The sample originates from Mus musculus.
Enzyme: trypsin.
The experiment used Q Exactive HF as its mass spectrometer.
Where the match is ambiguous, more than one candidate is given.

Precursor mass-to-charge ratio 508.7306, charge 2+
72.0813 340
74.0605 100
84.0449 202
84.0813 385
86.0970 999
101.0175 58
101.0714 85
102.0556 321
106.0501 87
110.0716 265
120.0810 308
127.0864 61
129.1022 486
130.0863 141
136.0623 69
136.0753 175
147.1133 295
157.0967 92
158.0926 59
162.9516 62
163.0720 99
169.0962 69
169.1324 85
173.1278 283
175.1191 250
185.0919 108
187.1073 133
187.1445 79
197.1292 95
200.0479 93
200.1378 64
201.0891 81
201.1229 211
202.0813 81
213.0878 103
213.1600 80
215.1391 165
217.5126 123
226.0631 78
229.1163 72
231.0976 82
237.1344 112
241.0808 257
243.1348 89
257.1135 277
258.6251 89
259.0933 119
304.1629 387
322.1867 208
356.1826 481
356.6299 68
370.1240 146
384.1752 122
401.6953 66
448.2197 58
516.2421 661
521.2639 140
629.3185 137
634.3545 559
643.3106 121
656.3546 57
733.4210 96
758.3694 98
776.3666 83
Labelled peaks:
| m/z | ion |
|---|---|
| 84.0449 | Imm-E-H2O |
| 86.0970 | Imm-L/I |
| 102.0556 | a(1)+ |
| 158.0926 | y(1)-NH3+ |
| 175.1191 | y(1)+ |
| 231.0976 | a(2)+ |
| 241.0808 | b(2)-H2O+ |
| 258.6251 | y(4)++ |
| 259.0933 | b(2)+ |
| 304.1629 | y(2)+ |
| 370.1240 | b(3)-H2O+ |
| 516.2421 | y(4)+ |
| 758.3694 | y(6)+ |
Proposed peptide: EEELPDER - 99%
Modifications: none; Molecular formula: C41H65N11O19; Theoretical neutral mass: 1015.4458 Da; Intensity explained: 32%; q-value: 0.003; Protein: Phospholipase DDHD1 (Ddhd1, Q80YA3); Species: Mus musculus; Order not fixed by the main ion series: E3-L4, P5-D6